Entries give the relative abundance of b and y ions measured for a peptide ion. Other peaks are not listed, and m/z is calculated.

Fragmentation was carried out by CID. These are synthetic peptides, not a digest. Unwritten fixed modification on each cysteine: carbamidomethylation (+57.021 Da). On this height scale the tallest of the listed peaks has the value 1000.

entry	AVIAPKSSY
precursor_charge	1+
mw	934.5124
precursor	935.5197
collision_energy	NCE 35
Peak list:
269.113 / 1 = y2
284.197 / 10 = b3
355.234 / 17 = b4
356.145 / 8 = y3
452.287 / 17 = b5
484.240 / 50 = y4
580.382 / 60 = b6
581.293 / 1000 = y5
652.330 / 289 = y6
667.414 / 197 = b7
754.446 / 600 = b8
765.414 / 100 = y7
864.483 / 5 = y8

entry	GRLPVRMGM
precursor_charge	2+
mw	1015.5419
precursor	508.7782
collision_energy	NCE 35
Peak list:
150.058 / 104 = y1
207.080 / 108 = y2
214.130 / 287 = b2
262.171 / 69 = b5²⁺
297.149 / 90 = y5²⁺
327.214 / 402 = b3
338.120 / 99 = y3
340.222 / 267 = b6²⁺
345.675 / 177 = y6²⁺
402.217 / 122 = y7²⁺
405.742 / 88 = b7²⁺
424.267 / 164 = b4
434.253 / 852 = b8²⁺
494.221 / 399 = y4
523.335 / 177 = b5
593.290 / 130 = y5
679.436 / 82 = b6
690.343 / 1000 = y6
803.427 / 568 = y7
867.498 / 386 = b8

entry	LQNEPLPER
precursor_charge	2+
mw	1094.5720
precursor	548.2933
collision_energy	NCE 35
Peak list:
175.119 / 14 = y1
242.150 / 309 = b2
304.162 / 13 = y2
306.179 / 5 = y5²⁺
356.193 / 61 = b3
370.701 / 2 = y6²⁺
401.214 / 485 = y3
427.722 / 17 = y7²⁺
485.235 / 477 = b4
491.751 / 92 = y8²⁺
514.298 / 28 = y4
582.288 / 9 = b5
611.351 / 1000 = y5
695.372 / 247 = b6
740.394 / 146 = y6
792.425 / 5 = b7
854.437 / 979 = y7
921.468 / 44 = b8
982.495 / 3 = y8

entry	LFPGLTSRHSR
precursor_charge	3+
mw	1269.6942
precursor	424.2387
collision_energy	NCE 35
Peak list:
175.119 / 2 = y1
261.160 / 224 = b2
262.151 / 26 = y2
278.159 / 1 = y4²⁺
358.213 / 3 = b3
372.199 / 2 = y6²⁺
399.210 / 3 = y3
415.234 / 27 = b4
428.741 / 2 = y7²⁺
436.753 / 4 = b8²⁺
457.252 / 11 = y8²⁺
505.778 / 1000 = y9²⁺
528.318 / 5 = b5
555.311 / 1 = y4
579.312 / 21 = y10²⁺
629.366 / 2 = b6
642.343 / 1 = y5
716.398 / 1 = b7
743.391 / 1 = y6
872.499 / 1 = b8